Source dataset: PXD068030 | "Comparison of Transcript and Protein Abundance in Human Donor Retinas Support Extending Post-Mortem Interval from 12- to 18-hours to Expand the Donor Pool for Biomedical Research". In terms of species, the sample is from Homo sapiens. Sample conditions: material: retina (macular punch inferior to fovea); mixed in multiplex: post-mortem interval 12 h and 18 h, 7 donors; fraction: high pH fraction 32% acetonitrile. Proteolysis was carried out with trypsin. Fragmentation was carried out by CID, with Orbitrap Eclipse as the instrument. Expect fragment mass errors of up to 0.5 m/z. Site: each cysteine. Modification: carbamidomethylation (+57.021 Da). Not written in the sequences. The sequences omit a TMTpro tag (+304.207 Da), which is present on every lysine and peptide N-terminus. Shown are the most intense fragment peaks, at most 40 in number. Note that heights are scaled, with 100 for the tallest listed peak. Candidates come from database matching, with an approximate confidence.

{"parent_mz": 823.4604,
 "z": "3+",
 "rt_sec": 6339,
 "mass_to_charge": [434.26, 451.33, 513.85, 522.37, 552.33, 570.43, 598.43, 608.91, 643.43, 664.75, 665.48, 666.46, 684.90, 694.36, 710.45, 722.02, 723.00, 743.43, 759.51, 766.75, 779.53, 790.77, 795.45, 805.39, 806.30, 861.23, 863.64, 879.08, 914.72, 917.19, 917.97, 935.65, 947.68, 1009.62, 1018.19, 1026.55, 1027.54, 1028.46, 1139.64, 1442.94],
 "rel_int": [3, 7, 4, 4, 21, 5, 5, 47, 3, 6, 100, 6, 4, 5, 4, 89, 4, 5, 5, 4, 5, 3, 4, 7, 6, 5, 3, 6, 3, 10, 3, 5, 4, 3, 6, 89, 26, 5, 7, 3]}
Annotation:
ion	m/z
y3	434.26
y9++	513.85
b7++	552.33
y10++	570.43
b8++	608.91
b9++	665.48
b10++	722.02
y6	743.43
b4	805.39
b13++	863.64
b16++	1018.19
y9	1026.55
y9 13C	1027.54
y10	1139.64
b10	1442.94
Likeliest peptide: DWAQVQALLLPDAPLVCVR
Confidence in the match: 90%
Lower-ranked matches: none
Mods: only the fixed ones | Formula: C106[13C]7H183N27[15N]2O30S | Theoretical neutral mass: 2467.3582 Da | Error: +0.5 ppm | Share of listed intensity explained: 78% | Bond coverage: 7 of 18 | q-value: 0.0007 | Species: Homo sapiens | Neutral mass: 2467.359 Da